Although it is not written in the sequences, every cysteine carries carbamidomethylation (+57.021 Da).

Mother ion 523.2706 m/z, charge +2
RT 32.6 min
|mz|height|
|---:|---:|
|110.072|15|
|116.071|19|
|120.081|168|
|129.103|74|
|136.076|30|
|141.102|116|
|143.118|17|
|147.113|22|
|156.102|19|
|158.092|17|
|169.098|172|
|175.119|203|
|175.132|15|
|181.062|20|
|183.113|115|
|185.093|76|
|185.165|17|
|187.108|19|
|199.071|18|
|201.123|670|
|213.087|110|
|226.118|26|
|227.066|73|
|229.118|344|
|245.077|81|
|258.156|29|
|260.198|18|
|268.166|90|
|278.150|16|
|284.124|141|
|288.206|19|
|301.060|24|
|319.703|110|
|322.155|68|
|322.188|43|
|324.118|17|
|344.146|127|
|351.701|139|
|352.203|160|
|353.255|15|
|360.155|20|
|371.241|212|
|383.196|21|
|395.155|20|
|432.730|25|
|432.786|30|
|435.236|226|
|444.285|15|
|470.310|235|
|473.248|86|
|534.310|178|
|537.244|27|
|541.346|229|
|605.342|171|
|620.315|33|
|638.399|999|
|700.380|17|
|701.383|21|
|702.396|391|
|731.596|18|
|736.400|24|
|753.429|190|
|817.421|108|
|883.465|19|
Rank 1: VEDPAVIM[+15.9949]R
Match confidence: near certain
Also possible: none
Elemental formula: C44H76N12O15S
Calculated mass: 1044.5274 Da
Error: -0.7 ppm
Share of listed intensity explained: 72%
Cleavages seen: 7 of 8
Protein match: Rho GTPase-activating protein 25 (ARHGAP25, P42331)
Protein positions: 325-333
Measured neutral mass: 1044.527 Da
Marked peaks:
158.092 y1-NH3
175.119 y1
201.123 a2
229.118 b2
258.156 y2-CH4SO
268.166 internal PAV
284.124 internal DPA
319.703 y6-CH4SO++
322.155 y2
344.146 b3
351.701 y6++
371.241 y3-CH4SO
435.236 y3
470.310 y4-CH4SO
534.310 y4
541.346 y5-CH4SO
605.342 y5
638.399 y6-CH4SO
702.396 y6
753.429 y7-CH4SO
817.421 y7

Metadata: Sample species: Homo sapiens. The peptides come from proteins digested with trypsin. Fragmentation was done with HCD.